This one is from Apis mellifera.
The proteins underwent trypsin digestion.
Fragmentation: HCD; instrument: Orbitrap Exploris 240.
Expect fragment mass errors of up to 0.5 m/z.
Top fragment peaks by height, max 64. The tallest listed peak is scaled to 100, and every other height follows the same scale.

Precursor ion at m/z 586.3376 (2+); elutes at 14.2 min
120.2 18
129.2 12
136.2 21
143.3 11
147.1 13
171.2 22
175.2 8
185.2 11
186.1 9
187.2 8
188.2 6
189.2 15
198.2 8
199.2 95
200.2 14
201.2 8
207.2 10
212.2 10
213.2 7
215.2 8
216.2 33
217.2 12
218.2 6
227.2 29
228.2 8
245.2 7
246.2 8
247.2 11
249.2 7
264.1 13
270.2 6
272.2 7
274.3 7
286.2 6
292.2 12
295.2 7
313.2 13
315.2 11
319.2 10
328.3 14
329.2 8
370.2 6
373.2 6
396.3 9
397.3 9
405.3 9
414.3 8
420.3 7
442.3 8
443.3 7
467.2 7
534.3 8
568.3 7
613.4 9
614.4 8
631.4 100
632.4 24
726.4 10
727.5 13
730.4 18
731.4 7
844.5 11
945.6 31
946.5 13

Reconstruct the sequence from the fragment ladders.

For precursor m/z 586.3376 and charge 2+: neutral mass 1170.661 Da.

Here is the y series, read from the C-terminus and starting from water plus a proton (19.018):
y1 147.1: +128.1 = K/Q
y2 218.2: +71.1 = A
y3 319.2: +101.0 = T
y4 420.3: +101.1 = T
y5 534.3: +114.0 = N
y6 631.4: +97.1 = P
y7 730.4: +99.0 = V
y8 844.5: +114.1 = N
y9 945.6: +101.1 = T
The last y ion falls 226.1 short of MH+, which corresponds to perhaps E + P, or L/I + L/I (order unknown)

b ladder, starting at 1.007 for a proton, read from the N-terminus:
b2 227.2: +226.2 = perhaps E + P, or L/I + L/I (order unknown)
b3 328.3: +101.1 = T
b4 442.3: +114.0 = N

These singly charged ions give only part of the sequence: (226.2 Da)TNVPNTTA(K/Q).

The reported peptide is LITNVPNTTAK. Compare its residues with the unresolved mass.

226.2 Da is LI, whose residues add up to 226.168.
Calculated mass 1170.661 Da; observed 1170.661 Da.

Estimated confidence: 99%
Assigned peaks:
- y1-H2O, 129.2
- y1, 147.1
- a2, 199.2
- y2, 218.2
- b2, 227.2
- y3, 319.2
- b3, 328.3
- a4, 414.3
- y4, 420.3
- b4, 442.3
- y5, 534.3
- y6-H2O, 613.4
- y6, 631.4
- y6 13C, 632.4
- y7, 730.4
- y7 13C, 731.4
- y8, 844.5
- y9, 945.6
- y9 13C, 946.5